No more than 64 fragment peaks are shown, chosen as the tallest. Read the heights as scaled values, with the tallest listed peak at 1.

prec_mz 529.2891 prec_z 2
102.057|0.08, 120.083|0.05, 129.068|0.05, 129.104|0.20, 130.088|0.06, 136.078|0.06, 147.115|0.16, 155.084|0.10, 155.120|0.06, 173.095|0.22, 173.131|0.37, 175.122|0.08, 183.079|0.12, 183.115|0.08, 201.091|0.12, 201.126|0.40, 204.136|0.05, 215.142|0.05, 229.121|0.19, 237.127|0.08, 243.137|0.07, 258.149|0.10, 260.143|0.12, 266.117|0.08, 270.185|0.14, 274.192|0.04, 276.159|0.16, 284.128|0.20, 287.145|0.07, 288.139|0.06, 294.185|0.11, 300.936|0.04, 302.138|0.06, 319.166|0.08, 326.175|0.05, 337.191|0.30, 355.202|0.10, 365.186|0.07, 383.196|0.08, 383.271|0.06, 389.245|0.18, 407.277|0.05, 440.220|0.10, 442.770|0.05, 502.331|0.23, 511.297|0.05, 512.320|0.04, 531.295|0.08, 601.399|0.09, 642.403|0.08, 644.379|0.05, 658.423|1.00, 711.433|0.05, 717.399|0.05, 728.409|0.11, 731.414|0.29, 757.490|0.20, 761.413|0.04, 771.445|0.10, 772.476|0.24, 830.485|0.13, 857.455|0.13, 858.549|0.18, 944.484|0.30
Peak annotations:
- 102.057: E immonium
- 120.083: F immonium
- 129.104: y1-H2O
- 130.088: y1-NH3
- 136.078: Y immonium
- 147.115: y1
- 173.131: a2
- 183.115: b2-H2O
- 201.126: b2
- 294.185: y2
- 728.409: y6
- 857.455: y7
- 944.484: y8
Proposed sequence: ISEGTYLFK
Confidence: 99%
Competing matches: none
Modified residues: none; Theoretical neutral mass: 1056.5492 Da; Bonds covered: 5 of 8; Protein: ABC transporter ATP-binding protein (RAK27_06600, A0AAW9JS26); Residues: 66-74; Order not fixed by the main ion series: G4-L7

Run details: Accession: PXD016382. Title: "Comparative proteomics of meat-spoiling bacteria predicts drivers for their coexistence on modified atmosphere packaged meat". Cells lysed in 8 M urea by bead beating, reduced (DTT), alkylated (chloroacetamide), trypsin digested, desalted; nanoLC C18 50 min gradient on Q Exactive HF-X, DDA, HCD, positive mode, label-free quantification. Experimental condition: material: bacterial cells; medium: meat simulation medium; time: exponential growth phase. Digestion of the proteins employed trypsin. Instrument: Q Exactive HF-X; fragmentation: HCD.